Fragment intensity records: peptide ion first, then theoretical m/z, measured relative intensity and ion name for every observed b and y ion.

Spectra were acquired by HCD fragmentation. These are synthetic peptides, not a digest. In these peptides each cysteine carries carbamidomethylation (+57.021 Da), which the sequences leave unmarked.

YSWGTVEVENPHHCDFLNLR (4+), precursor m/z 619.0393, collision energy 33
175.1190 25 y1
251.1026 33 b2
288.2030 7 y2
402.2459 24 y3
436.8804 3 y10(3+)
494.2034 3 b4
515.3300 19 y4
537.7611 35 y8(2+)
595.2511 5 b5
606.2905 64 y9(2+)
654.8170 96 y10(2+)
662.3984 47 y5
694.3195 3 b6
711.8384 27 y11(2+)
768.8469 7 b13(2+)
776.3597 65 y12(2+)
777.4254 16 y6
823.3621 2 b7
825.8939 79 y13(2+)
890.4152 100 y14(2+)
922.4305 4 b8
937.4560 62 y7
939.9494 33 y15(2+)
990.4733 11 y16(2+)
1018.9840 46 y17(2+)
1074.5149 100 y8
1211.5739 18 y9
1308.6266 33 y10
1422.6696 5 y11
1551.7122 4 y12
1650.7805 2 y13

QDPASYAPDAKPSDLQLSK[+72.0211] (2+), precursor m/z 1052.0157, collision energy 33
244.0928 14 b2
341.1456 35 b3
412.1827 30 b4
499.2147 16 b5
547.3086 100 y4
660.3926 36 y5
1158.6365 32 y10

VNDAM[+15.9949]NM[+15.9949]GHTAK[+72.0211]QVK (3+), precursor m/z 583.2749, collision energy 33
147.1128 47 y1
214.1186 72 b2
246.1812 44 y2
329.1456 43 b3
374.2398 34 y3
470.7642 14 y8(2+)
544.2819 24 y9(2+)
574.3559 40 y4
601.3033 53 y10(2+)
645.3930 50 y5
674.8210 57 y11(2+)
710.3396 63 y12(2+)
746.4407 78 y6
767.8531 100 y13(2+)
824.8745 71 y14(2+)
883.4996 32 y7
940.5211 65 y8
1087.5564 14 y9
1201.5994 19 y10

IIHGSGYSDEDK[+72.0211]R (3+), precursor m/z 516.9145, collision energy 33
175.1190 32 y1
227.1754 2 b2
245.6346 1 y3(2+)
364.2343 24 b3
367.6694 2 y5(2+)
375.2350 100 y2
421.2558 4 b4
490.2620 53 y3
508.2878 7 b5
565.3093 33 b6
619.3046 66 y4
728.3726 30 b7
734.3315 62 y5
815.4046 6 b8
821.3635 40 y6
930.4316 11 b9
1185.5018 2 y10

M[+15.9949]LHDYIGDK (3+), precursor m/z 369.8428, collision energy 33
147.1128 58 y1
216.6263 1 y4(2+)
257.1099 1 b4(2+)
262.1397 29 y2
319.1612 100 y3
398.1856 4 b3
424.2009 4 y7(2+)
432.2453 25 y4
513.2126 14 b4
595.3086 3 y5
676.2759 3 b5
710.3356 3 y6
847.3945 1 y7

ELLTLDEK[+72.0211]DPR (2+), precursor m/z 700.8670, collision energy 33
175.1190 12 y1
243.1339 26 b2
272.1717 100 y2
356.2180 5 b3
387.1987 2 y3
457.2657 3 b4
523.2617 1 y8(2+)
587.3148 5 y4
716.3574 11 y5
831.3843 29 y6
944.4683 21 y7
1045.5160 30 y8
1158.6001 11 y9

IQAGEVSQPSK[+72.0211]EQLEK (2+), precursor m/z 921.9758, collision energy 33
147.1128 16 y1
242.1499 89 b2
276.1554 9 y2
313.1870 20 b3
370.2085 9 b4
389.2395 10 y3
499.2511 13 b5
515.7744 6 y8(2+)
517.2980 21 y4
598.3195 10 b6
646.3406 16 y5
846.4567 9 y6
933.4888 5 y7
1030.5415 100 y8
1245.6321 32 y10
1344.7006 13 y11
1530.7646 8 y13
1601.8018 6 y14

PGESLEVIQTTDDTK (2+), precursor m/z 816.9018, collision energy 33
147.1128 21 y1
155.0815 55 b2
248.1605 61 y2
284.1241 100 b3
363.1874 24 y3
371.1561 58 b4
478.2144 21 y4
484.2402 21 b5
579.2620 32 y5
613.2828 53 b6
680.3098 66 y6
712.3512 40 b7
808.3683 52 y7
825.4352 14 b8
921.4524 84 y8
1020.5208 59 y9
1149.5634 74 y10
1262.6475 17 y11
1349.6794 19 y12
1385.6431 11 b13
1535.7435 21 y14

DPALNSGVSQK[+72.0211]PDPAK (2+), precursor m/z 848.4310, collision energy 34
147.1128 11 y1
213.0870 30 b2
218.1499 5 y2
284.1241 100 b3
315.2027 43 y3
397.2082 19 b4
430.2296 4 y4
511.2511 7 b5
527.2824 51 y5
598.2831 4 b6
655.3046 3 b7
727.3985 15 y6
754.3730 3 b8
855.4570 4 y7
942.4891 31 y8
969.4636 2 b10
1041.5575 5 y9
1098.5790 21 y10
1169.5797 3 b11
1185.6110 30 y11
1299.6539 46 y12
1412.7380 7 y13
1483.7751 3 y14

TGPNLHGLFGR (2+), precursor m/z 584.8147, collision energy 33
159.0764 3 b2
175.1190 7 y1
232.1404 7 y2
256.1292 2 b3
343.6903 13 y6(2+)
370.1721 9 b4
379.2088 11 y3
400.2323 5 y7(2+)
457.2538 7 y8(2+)
483.2562 8 b5
492.2929 7 y4
497.7589 3 b10(2+)
505.7802 58 y9(2+)
534.2909 33 y10(2+)
549.3143 76 y5
620.3151 7 b6
677.3365 2 b7
686.3733 100 y6
790.4206 3 b8
799.4573 29 y7
913.5002 20 y8
937.4890 1 b9
994.5105 2 b10
1010.5530 9 y9
1067.5745 2 y10